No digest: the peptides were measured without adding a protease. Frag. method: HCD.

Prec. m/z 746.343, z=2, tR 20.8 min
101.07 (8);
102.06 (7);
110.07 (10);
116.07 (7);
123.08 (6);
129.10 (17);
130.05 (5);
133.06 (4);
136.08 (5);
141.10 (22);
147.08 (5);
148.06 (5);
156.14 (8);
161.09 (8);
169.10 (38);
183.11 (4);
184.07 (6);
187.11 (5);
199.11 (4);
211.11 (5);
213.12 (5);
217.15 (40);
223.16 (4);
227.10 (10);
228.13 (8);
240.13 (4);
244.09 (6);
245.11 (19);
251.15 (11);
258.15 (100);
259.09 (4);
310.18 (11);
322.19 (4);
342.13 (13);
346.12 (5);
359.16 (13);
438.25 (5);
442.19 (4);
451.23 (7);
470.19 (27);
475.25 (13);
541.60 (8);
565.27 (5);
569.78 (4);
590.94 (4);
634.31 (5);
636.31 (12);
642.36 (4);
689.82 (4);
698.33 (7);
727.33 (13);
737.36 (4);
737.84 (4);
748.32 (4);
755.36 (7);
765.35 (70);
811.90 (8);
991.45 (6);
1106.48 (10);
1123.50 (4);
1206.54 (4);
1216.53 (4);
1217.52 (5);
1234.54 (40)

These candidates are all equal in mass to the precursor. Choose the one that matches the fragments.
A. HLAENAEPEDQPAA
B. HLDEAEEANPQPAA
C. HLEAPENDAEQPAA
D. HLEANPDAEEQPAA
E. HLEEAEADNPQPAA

HLAENAEPEDQPAA, labeled A.

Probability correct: 0.99
Peak labels:
immonium Q	101.07
immonium E	102.06
immonium H	110.07
internal PA-CO	141.10
y2+	161.09
internal PA	169.10
internal EP-CO	199.11
a2+	223.16
internal EP	227.10
y3-H2O+	240.13
internal EN	244.09
b2+	251.15
y3+	258.15
b3+	322.19
internal PED	342.13
b4+	451.23
internal PEDQ	470.19
b5+	565.27
b6+	636.31
y7+	727.33
a7+	737.36
b7-NH3+	748.32
b7+	765.35
b9+	991.45
b10+	1106.48
a11+	1206.54
b11-H2O+	1216.53
b11-H2O+ isotope	1217.52
b11+	1234.54